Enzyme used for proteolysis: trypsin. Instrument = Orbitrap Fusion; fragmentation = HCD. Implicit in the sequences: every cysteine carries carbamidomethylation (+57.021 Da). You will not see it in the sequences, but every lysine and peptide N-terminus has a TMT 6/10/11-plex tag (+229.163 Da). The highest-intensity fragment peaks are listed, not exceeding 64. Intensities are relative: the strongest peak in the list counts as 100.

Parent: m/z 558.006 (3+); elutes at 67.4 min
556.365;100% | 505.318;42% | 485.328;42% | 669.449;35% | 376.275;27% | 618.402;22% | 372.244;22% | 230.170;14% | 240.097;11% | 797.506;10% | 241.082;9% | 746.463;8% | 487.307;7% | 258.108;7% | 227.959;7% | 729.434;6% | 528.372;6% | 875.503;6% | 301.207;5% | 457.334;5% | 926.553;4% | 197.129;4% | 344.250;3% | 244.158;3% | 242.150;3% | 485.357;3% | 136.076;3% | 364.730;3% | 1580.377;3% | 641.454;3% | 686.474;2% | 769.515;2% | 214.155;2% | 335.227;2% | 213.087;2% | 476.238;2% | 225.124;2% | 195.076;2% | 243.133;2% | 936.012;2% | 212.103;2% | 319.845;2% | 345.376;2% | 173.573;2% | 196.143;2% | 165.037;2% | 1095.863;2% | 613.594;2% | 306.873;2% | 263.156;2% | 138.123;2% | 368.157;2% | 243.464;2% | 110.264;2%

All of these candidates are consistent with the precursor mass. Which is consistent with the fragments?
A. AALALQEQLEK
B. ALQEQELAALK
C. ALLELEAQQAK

AALALQEQLEK, listed as A.

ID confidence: confident, 99%
Fragment assignments: 214.16 [internal LQ-CO], 225.12 [internal LE-H2O], 230.17 [tag ion], 240.10 [internal QE-H2O], 242.15 [internal LQ], 243.13 [internal LE], 244.16 [y2-H2O^2], 258.11 [internal QE], 301.21 [b1], 344.25 [a2], 364.73 [y4-H2O^2], 372.24 [b2], 376.28 [y1], 457.33 [a3], 485.33 [b3], 487.31 [y2-H2O], 505.32 [y2], 528.37 [a4], 556.37 [b4], 618.40 [y3], 641.45 [a5], 669.45 [b5], 729.43 [y4-NH3], 746.46 [y4], 769.52 [a6], 797.51 [b6], 875.50 [y5], 926.55 [b7]